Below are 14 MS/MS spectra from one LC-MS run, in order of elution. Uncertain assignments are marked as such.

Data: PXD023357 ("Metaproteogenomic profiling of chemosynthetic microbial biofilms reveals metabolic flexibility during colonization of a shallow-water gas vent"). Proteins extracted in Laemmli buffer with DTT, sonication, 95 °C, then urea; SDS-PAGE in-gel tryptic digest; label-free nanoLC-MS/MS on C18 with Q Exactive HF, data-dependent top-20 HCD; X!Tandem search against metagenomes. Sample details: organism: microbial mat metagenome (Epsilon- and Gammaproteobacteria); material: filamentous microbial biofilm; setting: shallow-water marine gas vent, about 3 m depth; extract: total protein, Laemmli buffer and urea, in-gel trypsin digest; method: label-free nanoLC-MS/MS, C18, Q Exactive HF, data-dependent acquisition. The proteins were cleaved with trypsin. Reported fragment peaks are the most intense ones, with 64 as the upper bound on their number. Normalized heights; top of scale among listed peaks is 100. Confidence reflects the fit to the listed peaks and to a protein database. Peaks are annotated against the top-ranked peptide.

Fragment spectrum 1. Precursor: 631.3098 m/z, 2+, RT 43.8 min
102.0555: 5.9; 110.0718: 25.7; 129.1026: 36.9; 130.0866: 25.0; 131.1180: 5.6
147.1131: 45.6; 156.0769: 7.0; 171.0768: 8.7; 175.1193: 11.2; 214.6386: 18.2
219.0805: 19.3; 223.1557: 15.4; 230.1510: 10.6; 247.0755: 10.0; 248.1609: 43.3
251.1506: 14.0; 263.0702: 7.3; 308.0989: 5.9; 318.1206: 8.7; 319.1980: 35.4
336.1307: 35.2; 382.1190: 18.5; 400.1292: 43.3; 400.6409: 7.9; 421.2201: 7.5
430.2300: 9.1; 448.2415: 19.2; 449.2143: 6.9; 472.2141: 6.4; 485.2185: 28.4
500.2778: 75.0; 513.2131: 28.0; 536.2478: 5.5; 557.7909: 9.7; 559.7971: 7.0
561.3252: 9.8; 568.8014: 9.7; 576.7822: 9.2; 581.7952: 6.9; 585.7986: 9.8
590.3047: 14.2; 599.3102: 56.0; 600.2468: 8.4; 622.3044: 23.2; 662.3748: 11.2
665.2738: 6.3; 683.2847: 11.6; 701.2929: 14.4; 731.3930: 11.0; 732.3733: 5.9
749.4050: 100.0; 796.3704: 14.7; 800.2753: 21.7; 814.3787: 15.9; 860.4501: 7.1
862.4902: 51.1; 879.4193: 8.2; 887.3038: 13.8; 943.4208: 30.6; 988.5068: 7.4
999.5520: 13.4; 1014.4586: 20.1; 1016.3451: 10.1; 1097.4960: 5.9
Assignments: -
Peptide candidates: no confident match

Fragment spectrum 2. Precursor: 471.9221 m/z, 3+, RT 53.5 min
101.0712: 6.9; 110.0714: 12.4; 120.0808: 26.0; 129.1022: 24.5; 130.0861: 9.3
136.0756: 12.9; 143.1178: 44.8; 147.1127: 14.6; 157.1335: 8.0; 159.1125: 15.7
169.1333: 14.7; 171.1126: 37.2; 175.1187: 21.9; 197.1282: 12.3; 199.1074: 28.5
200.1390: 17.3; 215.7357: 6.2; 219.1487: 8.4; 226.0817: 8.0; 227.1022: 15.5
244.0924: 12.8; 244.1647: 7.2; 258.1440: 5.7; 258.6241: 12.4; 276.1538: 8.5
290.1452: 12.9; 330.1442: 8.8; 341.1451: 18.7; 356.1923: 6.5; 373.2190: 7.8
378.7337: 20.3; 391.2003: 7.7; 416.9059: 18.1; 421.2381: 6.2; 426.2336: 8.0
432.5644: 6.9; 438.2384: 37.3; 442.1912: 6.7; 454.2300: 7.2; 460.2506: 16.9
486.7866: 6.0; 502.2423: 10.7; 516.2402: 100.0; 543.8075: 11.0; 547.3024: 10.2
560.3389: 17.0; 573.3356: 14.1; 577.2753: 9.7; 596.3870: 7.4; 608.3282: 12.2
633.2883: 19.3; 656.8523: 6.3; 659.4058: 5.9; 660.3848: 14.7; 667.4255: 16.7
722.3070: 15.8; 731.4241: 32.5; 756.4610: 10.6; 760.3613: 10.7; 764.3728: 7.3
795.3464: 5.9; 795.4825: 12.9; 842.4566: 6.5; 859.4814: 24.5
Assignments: -
Peptide candidates: unknown

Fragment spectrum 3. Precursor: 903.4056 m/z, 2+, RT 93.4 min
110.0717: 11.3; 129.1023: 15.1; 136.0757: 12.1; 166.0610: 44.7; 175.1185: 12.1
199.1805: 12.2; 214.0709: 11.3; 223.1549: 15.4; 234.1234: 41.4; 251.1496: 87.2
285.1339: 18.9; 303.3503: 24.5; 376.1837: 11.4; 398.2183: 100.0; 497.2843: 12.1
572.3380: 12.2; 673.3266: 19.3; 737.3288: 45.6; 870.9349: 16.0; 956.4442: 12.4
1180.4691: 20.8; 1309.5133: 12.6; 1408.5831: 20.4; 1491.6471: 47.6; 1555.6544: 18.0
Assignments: 398.22 (b3), 251.15 (b2), 1491.65 (y13-64), 737.33 (y6), 1180.47 (y10), 1408.58 (y12), 673.33 (y6-64), 285.13 (int(HF)), 1555.65 (y13), 223.15 (a2), 129.10 (y1-18), 1309.51 (y11), 956.44 (y9-64), 497.28 (b4), 376.18 (int(FVE)), 110.07 (immonium H)
Peptide candidates:
#1 IHFVEC(+57.02)PAN(+0.98)GAM(+15.99)EWK (80%)
#2 IHFVEC(+57.02)PAN(+0.98)GAMEW(+15.99)K (5%)

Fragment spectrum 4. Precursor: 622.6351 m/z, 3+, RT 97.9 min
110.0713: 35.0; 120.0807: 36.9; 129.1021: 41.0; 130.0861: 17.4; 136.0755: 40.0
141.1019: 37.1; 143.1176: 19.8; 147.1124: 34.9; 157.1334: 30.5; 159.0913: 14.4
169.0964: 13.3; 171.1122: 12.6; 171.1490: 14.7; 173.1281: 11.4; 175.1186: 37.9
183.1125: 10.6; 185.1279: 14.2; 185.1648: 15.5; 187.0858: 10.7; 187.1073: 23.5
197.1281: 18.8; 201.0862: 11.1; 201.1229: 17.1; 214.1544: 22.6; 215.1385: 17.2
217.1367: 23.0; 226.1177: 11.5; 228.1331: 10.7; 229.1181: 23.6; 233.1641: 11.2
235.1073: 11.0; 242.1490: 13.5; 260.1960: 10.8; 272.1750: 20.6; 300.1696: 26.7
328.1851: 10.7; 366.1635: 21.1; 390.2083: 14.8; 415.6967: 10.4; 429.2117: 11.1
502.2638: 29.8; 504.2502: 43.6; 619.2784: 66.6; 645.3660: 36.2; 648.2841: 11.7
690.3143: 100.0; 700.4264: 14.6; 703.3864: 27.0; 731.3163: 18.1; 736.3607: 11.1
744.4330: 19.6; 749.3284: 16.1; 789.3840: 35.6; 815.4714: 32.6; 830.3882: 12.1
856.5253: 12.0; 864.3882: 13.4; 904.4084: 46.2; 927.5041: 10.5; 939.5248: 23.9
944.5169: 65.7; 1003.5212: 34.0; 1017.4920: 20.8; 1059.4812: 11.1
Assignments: 690.31 (y7), 619.28 (y6), 904.41 (y9), 504.25 (y5), 175.12 (y1), 789.38 (y8), 217.14 (a2), 1017.49 (y10), 731.32 (b6-18), 749.33 (b6), 390.21 (y4), 830.39 (b7-18), 648.28 (b5), 1059.48 (b9-17), 328.19 (int(VLD))
Peptide candidates:
#1 MIQM(+15.99)QTVLDVADNSGAR via the M+1 peak (75%)
#2 M(+15.99)IQMQTVLDVADNSGAR via the M+1 peak (25%)

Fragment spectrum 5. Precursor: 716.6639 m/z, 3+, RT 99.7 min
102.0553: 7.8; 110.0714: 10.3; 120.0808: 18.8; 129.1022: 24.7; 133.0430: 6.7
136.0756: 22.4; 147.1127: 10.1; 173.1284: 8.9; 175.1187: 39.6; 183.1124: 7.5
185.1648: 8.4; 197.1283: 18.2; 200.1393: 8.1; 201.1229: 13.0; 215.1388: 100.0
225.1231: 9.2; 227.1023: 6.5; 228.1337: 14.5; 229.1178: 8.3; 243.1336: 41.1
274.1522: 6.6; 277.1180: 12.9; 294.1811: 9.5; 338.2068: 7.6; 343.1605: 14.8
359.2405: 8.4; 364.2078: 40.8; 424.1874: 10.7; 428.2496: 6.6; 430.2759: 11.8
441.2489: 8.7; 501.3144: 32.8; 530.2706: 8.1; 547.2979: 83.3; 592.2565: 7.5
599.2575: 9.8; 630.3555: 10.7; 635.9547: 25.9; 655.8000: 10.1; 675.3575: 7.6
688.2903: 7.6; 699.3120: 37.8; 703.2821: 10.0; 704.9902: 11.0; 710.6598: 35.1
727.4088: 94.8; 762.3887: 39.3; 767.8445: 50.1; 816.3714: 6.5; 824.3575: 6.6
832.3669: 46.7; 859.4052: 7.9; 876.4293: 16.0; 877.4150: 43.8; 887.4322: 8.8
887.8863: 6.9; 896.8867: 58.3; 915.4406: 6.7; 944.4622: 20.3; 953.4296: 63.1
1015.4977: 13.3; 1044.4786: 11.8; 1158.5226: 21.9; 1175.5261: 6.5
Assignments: -
Peptide candidates: unassigned

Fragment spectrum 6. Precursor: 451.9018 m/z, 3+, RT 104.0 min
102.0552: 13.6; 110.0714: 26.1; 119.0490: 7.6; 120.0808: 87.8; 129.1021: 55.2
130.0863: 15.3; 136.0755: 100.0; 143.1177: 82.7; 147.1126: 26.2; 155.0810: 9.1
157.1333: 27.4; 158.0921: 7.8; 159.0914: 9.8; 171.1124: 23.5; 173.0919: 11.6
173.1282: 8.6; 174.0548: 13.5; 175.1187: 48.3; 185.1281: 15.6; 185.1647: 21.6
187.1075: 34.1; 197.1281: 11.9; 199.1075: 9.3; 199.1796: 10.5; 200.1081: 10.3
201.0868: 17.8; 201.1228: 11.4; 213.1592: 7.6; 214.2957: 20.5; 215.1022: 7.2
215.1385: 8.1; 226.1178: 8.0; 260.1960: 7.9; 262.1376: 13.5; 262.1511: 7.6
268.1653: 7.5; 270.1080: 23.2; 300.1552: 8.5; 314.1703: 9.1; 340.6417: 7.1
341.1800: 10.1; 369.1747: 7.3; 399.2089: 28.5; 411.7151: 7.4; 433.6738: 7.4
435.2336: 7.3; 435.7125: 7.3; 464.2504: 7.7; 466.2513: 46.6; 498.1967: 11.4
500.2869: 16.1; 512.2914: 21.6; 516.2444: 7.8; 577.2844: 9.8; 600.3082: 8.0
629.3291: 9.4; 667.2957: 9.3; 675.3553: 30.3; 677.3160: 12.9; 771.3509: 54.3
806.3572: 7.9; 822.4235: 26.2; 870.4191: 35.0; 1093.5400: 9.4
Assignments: 143.12 (a2), 771.35 (y6), 175.12 (y1), 466.25 (y4), 870.42 (y7), 110.07 (immonium H), 171.11 (b2), 102.06 (immonium E), 159.09 (immonium W), 667.30 (y5-17), 314.17 (int(LEA)), 300.16 (b3), 158.09 (y1-17), 435.71 (y7(2+))
Peptide candidates:
#1 GLEAIVSW(+31.99)PGHR (90%)
Calculated mass: 1352.6837 Da; Explained intensity: 31%

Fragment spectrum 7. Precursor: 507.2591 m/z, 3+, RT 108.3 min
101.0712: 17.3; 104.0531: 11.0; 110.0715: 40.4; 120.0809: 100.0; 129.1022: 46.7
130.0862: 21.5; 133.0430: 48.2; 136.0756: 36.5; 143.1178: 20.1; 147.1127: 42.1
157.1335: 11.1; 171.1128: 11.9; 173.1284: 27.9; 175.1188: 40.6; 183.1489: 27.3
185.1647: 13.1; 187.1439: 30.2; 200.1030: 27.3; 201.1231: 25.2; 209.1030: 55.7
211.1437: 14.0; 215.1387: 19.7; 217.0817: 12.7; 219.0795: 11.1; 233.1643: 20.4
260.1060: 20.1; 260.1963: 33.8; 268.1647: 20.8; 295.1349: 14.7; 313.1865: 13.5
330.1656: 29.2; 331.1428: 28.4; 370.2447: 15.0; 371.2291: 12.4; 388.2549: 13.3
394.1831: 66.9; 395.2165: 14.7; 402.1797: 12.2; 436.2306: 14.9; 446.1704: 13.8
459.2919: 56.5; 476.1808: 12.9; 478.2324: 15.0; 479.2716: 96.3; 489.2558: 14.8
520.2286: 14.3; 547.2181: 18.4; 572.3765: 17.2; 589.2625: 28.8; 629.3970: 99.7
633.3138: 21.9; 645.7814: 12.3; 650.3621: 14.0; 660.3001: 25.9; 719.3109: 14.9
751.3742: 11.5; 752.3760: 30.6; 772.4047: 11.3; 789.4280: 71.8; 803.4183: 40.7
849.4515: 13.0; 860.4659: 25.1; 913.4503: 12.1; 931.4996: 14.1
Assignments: -
Peptide candidates: unidentified

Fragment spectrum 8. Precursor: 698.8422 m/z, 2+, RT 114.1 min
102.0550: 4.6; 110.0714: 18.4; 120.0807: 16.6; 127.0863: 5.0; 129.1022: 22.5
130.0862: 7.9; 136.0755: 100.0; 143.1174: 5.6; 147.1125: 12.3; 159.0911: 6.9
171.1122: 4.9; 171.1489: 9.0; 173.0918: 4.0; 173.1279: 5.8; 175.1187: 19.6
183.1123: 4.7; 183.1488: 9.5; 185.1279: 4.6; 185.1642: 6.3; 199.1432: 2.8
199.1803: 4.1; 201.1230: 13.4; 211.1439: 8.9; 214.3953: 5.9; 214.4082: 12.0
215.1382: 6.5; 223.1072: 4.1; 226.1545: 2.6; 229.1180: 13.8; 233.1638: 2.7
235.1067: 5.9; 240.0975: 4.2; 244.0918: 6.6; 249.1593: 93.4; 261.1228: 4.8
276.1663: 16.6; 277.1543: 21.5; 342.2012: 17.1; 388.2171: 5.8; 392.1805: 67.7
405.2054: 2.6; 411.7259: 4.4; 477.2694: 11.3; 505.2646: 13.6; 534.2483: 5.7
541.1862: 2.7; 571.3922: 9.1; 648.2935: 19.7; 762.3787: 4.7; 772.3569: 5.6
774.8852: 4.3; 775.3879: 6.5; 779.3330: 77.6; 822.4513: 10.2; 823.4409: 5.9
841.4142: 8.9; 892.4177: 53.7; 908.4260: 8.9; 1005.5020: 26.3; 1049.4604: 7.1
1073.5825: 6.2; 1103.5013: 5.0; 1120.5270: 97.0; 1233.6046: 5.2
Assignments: -
Peptide candidates: no reliable match

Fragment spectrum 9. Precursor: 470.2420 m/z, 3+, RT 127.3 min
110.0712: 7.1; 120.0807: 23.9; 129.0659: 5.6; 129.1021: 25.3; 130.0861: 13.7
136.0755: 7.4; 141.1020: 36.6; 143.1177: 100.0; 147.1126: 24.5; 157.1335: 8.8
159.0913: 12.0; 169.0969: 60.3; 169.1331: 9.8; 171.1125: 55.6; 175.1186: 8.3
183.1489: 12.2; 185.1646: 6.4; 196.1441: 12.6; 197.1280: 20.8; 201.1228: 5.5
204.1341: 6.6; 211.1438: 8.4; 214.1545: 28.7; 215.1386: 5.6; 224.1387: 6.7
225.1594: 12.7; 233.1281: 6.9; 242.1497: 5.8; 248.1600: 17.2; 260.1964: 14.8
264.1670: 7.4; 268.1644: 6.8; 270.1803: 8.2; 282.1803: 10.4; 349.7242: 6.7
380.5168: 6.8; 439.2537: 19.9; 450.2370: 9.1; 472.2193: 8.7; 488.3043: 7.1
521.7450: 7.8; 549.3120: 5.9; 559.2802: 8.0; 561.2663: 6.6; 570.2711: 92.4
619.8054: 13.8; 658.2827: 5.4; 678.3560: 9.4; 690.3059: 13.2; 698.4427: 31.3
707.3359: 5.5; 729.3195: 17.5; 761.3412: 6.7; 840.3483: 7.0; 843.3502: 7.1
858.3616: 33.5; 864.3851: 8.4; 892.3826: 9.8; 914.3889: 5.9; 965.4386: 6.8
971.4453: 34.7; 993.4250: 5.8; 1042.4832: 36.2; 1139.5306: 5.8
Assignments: 143.12 (a2), 570.27 (y11(2+)), 169.10 (int(PA)), 171.11 (b2), 141.10 (int(PA-28)), 1042.48 (y10), 971.45 (y9), 858.36 (y8), 129.10 (y1-18), 147.11 (y1), 197.13 (int(VP)), 729.32 (y7), 248.16 (y2), 619.81 (y12(2+)), 130.09 (y1-17), 282.18 (int(PAI)), 169.13 (int(VP-28)), 450.24 (y4), 270.18 (b3), 521.75 (y10(2+)), 840.35 (y8-18), 268.16 (int(VPA)), 380.52 (y11(3+)), 561.27 (y11-18(2+)), 1139.53 (y11), 658.28 (y6)
Peptide candidates:
#1 GLVPAIEAADAMTK and a sodium ion in place of a proton (+21.982 Da), position not fixed by the fragments (90%)

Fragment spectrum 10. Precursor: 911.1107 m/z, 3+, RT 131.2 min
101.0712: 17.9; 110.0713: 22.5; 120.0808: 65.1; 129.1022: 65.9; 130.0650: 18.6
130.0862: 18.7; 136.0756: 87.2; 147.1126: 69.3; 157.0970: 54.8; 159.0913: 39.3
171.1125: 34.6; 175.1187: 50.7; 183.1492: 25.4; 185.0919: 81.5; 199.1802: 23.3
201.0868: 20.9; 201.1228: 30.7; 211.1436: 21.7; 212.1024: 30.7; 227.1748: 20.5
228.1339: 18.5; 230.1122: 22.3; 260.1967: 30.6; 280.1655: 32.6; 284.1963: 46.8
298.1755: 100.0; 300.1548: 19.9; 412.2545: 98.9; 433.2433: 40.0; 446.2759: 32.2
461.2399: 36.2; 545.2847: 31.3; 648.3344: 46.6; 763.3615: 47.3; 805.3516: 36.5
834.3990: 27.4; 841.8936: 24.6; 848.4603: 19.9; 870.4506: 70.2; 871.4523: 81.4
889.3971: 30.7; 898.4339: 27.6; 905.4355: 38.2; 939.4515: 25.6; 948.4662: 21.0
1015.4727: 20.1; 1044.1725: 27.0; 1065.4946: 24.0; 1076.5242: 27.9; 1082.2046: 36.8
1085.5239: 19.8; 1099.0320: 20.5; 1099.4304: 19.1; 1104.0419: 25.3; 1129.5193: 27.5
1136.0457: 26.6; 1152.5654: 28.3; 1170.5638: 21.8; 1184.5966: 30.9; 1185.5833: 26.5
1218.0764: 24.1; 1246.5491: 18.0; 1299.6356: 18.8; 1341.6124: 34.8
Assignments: 298.18 (b3), 136.08 (immonium Y), 185.09 (b2), 147.11 (y1), 129.10 (y1-18), 120.08 (immonium F), 157.10 (a2), 648.33 (y6-18), 433.24 (a4), 905.44 (precursor-17(3+)), 461.24 (b4), 280.17 (b3-18), 260.20 (y2), 1152.57 (y11-17), 1076.52 (y20-18(2+)), 1136.05 (y21(2+)), 1085.52 (y20(2+)), 130.09 (y1-17), 101.07 (immonium Q)
Peptide candidates:
#1 SPLYTQM(+15.99)VLNN(+0.98)VGQYAATPGSDFLK (15%)
#2 SPLYTQM(+15.99)VLN(+0.98)NVGQYAATPGSDFLK (10%)
#3 SPLYTQMVLNNVGQ(+0.98)YAATP(+15.99)GSDFLK (5%)

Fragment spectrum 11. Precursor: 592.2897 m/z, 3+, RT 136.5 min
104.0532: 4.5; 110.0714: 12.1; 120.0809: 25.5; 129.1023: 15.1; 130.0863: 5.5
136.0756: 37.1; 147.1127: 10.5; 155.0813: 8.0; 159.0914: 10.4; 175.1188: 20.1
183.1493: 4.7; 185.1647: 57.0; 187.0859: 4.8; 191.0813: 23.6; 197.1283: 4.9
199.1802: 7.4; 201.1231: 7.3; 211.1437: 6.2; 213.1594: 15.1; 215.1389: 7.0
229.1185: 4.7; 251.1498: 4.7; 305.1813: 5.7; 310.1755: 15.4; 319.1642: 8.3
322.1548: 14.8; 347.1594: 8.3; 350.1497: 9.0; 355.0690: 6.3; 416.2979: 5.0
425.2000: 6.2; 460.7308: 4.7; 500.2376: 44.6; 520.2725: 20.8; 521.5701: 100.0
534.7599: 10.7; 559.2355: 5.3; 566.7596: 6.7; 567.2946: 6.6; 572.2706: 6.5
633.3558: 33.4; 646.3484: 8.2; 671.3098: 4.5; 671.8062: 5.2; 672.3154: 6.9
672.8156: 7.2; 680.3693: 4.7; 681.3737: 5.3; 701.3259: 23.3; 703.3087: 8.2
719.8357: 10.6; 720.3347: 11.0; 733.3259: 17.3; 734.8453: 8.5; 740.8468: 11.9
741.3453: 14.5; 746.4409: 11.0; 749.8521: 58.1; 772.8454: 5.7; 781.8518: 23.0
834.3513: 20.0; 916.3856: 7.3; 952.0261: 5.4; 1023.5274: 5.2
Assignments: 521.57 (y14(3+)), 749.85 (y14-64(2+)), 185.16 (a2), 136.08 (immonium Y), 120.08 (immonium F), 701.33 (y13-64(2+)), 781.85 (y14(2+)), 175.12 (y1), 733.33 (y13(2+)), 213.16 (b2), 772.85 (y14-18(2+)), 1023.53 (y9), 680.37 (y6), 104.05 (immonium M)
Peptide candidates:
#1 LVPGFEAPVM(+15.99)LAYSAR plus a calcium ion in place of two protons (+37.947 Da), site not determined (40%)

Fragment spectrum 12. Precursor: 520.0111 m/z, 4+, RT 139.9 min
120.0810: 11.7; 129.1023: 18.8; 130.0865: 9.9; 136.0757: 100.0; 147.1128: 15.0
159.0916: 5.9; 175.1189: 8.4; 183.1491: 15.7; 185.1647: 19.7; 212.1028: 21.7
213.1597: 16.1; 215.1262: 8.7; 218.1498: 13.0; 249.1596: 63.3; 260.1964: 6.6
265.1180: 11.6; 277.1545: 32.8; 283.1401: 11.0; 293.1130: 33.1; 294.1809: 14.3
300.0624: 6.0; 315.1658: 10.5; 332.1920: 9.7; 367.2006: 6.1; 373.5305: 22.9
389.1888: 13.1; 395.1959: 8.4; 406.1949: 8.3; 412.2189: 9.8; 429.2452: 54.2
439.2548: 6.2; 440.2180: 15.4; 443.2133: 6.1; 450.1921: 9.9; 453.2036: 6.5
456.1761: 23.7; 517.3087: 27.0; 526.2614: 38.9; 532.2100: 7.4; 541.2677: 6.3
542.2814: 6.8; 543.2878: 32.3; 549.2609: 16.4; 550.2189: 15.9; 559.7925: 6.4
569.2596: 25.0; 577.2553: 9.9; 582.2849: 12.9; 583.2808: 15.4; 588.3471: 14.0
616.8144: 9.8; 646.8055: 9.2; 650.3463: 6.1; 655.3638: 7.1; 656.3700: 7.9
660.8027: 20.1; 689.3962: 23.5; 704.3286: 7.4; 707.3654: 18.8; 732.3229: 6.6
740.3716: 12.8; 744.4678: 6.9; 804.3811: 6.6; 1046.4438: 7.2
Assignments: 136.08 (immonium Y), 249.16 (a2), 429.25 (y4), 526.26 (y5-17), 293.11 (int(YE)), 277.15 (b2), 543.29 (y5), 569.26 (b4), 456.18 (int(YEY)), 212.10 (int(NP)), 185.16 (int(VI-28)), 129.10 (y1-18), 213.16 (int(VI)), 440.22 (b3), 147.11 (y1), 218.15 (y2), 265.12 (int(YE-28)), 283.14 (int(PNA)), 315.17 (y3-17), 130.09 (y1-17), 412.22 (a3), 616.81 (y12(2+)), 332.19 (y3), 215.13 (y4(2+)), 406.19 (int(IYE)), 656.37 (y6), 704.33 (a5), 732.32 (b5), 559.79 (y10(2+)), 541.27 (a4)
Peptide candidates:
#1 YIYEYLGGPIEVINPNAK, carrying an aluminium ion in place of three protons (+23.958 Da) at an undetermined site (90%)

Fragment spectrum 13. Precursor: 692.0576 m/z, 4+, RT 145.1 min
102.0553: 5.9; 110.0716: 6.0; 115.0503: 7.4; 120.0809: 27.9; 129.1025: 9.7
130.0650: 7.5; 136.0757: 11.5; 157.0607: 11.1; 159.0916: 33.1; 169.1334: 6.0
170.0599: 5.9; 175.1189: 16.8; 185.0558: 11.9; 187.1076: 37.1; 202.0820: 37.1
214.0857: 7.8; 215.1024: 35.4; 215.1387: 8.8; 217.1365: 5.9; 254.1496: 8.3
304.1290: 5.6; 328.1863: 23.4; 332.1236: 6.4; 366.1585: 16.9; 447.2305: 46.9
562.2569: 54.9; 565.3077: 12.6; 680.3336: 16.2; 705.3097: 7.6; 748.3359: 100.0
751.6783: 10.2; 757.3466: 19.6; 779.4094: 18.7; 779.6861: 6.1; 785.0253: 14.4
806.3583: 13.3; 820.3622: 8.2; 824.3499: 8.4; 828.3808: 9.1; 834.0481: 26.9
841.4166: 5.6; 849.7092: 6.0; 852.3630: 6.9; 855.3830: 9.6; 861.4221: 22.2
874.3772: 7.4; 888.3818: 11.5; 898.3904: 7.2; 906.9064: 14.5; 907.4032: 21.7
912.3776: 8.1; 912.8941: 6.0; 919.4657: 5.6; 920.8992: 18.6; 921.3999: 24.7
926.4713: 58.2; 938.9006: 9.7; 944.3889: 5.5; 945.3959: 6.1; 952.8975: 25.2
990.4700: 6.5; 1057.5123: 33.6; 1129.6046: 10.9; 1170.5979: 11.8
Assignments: -
Peptide candidates: unassigned

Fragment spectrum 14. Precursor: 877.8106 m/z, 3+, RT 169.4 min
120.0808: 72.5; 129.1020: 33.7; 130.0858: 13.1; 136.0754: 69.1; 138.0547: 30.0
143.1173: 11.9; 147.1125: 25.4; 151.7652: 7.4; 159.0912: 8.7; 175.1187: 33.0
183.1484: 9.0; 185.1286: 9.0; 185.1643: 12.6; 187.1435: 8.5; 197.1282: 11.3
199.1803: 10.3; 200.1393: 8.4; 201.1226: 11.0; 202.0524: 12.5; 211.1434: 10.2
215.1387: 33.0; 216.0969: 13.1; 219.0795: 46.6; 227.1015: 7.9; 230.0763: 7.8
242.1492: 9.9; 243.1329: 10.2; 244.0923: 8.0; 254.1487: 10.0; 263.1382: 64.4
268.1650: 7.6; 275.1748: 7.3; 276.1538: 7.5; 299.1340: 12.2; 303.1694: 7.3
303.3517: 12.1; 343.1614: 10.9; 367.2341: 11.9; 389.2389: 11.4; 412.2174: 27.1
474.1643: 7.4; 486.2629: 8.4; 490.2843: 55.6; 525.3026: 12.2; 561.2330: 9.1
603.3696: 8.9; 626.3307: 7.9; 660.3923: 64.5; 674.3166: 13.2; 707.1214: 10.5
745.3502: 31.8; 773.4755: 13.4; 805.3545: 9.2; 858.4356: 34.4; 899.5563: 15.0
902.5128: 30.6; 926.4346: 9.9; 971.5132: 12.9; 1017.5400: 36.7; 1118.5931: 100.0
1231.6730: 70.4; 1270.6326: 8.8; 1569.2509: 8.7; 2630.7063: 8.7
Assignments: 1118.59 (y10), 1231.67 (y11), 660.39 (y6), 490.28 (y4), 1017.54 (y9), 129.10 (y1-18), 902.51 (y8), 147.11 (y1), 773.48 (y7), 130.09 (y1-17), 389.24 (y3), 603.37 (y5), 276.15 (y2)
Peptide candidates:
#1 AMLN(+0.98)DIAILTGATLITDELGLTLEK via the M+1 peak (85%)
Calculated mass: 2629.4136 Da; Explained intensity: 36%